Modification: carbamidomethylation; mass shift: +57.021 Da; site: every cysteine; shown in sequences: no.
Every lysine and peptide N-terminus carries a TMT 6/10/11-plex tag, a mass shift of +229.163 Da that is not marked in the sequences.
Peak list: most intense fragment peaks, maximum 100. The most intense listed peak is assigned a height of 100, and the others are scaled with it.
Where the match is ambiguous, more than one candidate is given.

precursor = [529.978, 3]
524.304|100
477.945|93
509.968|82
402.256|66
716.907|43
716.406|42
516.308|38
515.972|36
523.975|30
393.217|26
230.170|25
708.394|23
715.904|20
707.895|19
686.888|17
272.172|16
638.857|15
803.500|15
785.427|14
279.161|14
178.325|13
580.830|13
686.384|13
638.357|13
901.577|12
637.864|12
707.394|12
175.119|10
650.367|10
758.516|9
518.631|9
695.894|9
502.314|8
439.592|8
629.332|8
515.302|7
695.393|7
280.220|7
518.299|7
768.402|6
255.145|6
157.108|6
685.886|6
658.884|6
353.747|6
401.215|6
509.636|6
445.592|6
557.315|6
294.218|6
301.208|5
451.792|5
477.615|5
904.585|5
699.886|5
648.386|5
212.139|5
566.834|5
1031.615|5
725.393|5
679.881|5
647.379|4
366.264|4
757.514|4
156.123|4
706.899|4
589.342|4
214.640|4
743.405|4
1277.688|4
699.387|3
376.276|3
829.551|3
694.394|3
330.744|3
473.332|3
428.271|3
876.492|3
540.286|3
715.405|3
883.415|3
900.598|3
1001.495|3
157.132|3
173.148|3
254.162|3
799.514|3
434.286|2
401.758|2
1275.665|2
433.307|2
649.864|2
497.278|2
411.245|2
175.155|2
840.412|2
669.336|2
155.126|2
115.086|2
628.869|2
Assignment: KTDVEERPR (firm)
Intensity explained: 38%
Bonds covered: 7 of 8
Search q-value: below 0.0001
Protein match: Helicase-like transcription factor (HLTF, Q14527)
Residues: 468-476
Residues whose order the peaks leave open: T2-D3
Annotation:
m/z 175.119: y1
m/z 272.172: y2
m/z 428.271: y3
m/z 214.640: y3²⁺
m/z 557.315: y4
m/z 279.161: y4²⁺
m/z 785.427: y6
m/z 393.217: y6²⁺
m/z 1001.495: y8
m/z 294.218: b1²⁺
m/z 803.500: b3
m/z 402.256: b3²⁺
m/z 451.792: b4²⁺
m/z 1031.615: b5
m/z 516.308: b5²⁺
m/z 580.830: b6²⁺
m/z 658.884: b7²⁺
m/z 157.108: y1-H2O
m/z 254.162: y2-H2O
m/z 255.145: y2-NH3
m/z 411.245: y3-NH3
m/z 540.286: y4-NH3
m/z 669.336: y5-NH3
m/z 768.402: y6-NH3
m/z 650.367: b7-NH3²⁺
m/z 523.975: parent-H2O³⁺
m/z 524.304: parent-NH3³⁺
m/z 230.170: tag ion

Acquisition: Species of origin: Homo sapiens. Sample details: material: cultured cells. The digestion used trypsin. The instrument in this experiment was Orbitrap Fusion Lumos; ions were fragmented by HCD.